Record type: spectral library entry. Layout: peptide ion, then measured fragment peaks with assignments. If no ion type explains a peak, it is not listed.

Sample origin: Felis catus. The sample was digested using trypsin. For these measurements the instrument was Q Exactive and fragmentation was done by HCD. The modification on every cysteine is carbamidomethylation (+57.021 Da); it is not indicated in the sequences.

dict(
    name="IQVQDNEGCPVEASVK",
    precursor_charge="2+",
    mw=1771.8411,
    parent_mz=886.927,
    peaks=[(129.103, 3, "y1-H2O"), (130.086, 3, "y1-NH3"), (147.113, 10, "y1"), (214.155, 2, "a2"), (225.124, 16, "b2-NH3"), (228.135, 15, "int. QV"), (242.150, 100, "b2"), (244.093, 3, "int. QD"), (246.182, 6, "y2"), (326.170, 2, "int. PVE"), (333.214, 14, "y3"), (341.218, 24, "b3"), (343.161, 6, "int. VQD"), (356.193, 2, "int. QVQ"), (397.209, 2, "int. PVEA"), (404.250, 18, "y4"), (533.293, 19, "y5"), (707.821, 2, "y13-H2O++"), (729.414, 33, "y7"), (810.370, 2, "b7-NH3"), (827.390, 2, "b7"), (889.450, 8, "y8"), (946.469, 29, "y9"), (1075.518, 3, "y10"), (1189.542, 10, "y11"), (1304.581, 19, "y12"), (1415.606, 6, "y13-NH3"), (1531.705, 12, "y14")]
)
Certainty: 0.99

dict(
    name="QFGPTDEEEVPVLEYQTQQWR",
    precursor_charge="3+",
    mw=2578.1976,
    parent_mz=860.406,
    peaks=[(102.055, 32, "imm. E"), (120.081, 15, "imm. F"), (136.076, 48, "imm. Y"), (159.091, 13, "imm. W"), (169.134, 100, "int. VP-CO"), (175.119, 71, "y1"), (197.129, 100, "int. VP"), (215.139, 13, "int. LE-CO"), (241.081, 10, "int. EE-H2O"), (243.133, 35, "int. LE"), (248.140, 6, "a2"), (259.091, 11, "int. EE"), (292.128, 16, "int. YQ"), (310.212, 50, "int. PVL"), (361.198, 46, "y2"), (371.155, 12, "int. GPTD"), (439.254, 54, "int. PVLE"), (489.257, 42, "y3"), (514.228, 14, "b5-NH3"), (617.316, 48, "y4"), (629.251, 20, "b6-NH3"), (646.279, 11, "b6"), (715.864, 9, "y11-NH3++"), (718.363, 80, "y5"), (724.376, 31, "y11++"), (730.380, 6, "int. PVLEYQ"), (758.299, 27, "b7-NH3"), (775.325, 12, "b7"), (846.421, 57, "y6"), (887.344, 10, "b8-NH3"), (904.373, 21, "b8"), (1009.485, 81, "y7"), (1015.396, 24, "b9-H2O"), (1033.407, 44, "b9"), (1114.472, 33, "b10-H2O"), (1121.498, 10, "y8-NH3"), (1132.479, 59, "b10"), (1138.530, 69, "y8"), (1251.616, 50, "y9"), (1447.735, 52, "y11")]
)
Certainty: 0.99